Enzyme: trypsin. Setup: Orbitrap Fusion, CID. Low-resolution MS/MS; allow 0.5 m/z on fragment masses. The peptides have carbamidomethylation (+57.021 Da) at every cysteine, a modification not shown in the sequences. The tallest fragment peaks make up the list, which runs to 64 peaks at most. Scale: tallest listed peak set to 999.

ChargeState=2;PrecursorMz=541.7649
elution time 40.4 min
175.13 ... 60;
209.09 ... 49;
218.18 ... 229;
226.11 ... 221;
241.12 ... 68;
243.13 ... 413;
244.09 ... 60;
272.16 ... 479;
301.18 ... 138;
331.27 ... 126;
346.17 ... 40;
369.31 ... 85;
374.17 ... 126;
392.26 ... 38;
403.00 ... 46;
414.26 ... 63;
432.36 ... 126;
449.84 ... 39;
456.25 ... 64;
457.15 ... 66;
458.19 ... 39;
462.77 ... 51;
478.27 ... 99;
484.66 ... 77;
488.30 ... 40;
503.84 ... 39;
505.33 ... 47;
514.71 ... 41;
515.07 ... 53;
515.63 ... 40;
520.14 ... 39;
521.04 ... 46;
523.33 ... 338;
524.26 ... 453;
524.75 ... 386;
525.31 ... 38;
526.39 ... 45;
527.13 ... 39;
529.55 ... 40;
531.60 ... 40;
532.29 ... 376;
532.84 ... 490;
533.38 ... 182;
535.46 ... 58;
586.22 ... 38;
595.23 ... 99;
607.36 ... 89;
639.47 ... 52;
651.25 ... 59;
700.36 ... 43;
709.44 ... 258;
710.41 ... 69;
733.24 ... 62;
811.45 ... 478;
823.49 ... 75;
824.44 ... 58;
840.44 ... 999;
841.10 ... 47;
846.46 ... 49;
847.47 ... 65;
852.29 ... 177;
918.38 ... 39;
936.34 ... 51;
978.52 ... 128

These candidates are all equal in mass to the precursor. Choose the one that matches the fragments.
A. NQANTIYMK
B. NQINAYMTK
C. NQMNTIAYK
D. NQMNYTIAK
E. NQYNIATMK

Answer: D

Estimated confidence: confident
What each peak is:
218.18	y2
226.11	b2-NH3
243.13	b2
331.27	y3
346.17	a3
374.17	b3
414.26	y4-H2O
432.36	y4
488.30	b4
532.84	p-H2O++
595.23	y5
651.25	b5
709.44	y6
710.41	y6 13C
823.49	y7-NH3
840.44	y7
847.47	b7-H2O
918.38	b8-H2O